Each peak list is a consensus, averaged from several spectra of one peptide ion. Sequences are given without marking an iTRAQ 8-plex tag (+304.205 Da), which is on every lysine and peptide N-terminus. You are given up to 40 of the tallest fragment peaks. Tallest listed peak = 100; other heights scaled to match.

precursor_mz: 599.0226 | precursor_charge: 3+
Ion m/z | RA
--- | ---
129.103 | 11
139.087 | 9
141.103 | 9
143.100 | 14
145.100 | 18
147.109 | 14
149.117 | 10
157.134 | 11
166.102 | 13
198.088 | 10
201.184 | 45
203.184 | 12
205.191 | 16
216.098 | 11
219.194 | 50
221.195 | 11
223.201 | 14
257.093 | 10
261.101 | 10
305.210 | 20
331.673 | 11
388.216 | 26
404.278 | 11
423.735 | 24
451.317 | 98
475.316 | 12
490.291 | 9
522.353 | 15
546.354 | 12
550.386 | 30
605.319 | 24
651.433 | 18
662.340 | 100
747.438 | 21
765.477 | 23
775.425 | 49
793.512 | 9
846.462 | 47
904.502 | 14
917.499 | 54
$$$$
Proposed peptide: GGADGIAAINTVK (0.99)
Modifications: only the fixed ones; Chemical formula: C64[13C]14H135N21[15N]2O24; Matched intensity: 56%; Bonds covered: 10 of 12; Source protein: NAD-dependent dihydropyrimidine dehydrogenase subunit PreA (preA, P25889)
Ions assigned: int. NT-H2O 198.088, int. NT 216.098, intact tag 305.210, y1 451.317, b3 490.291, y2 550.386, b4 605.319, y3 651.433, b5 662.340, a6 747.438, y4 765.477, b6 775.425, b7 846.462, b8 917.499

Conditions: Taxon: Escherichia coli. The peptide ions were fragmented by HCD.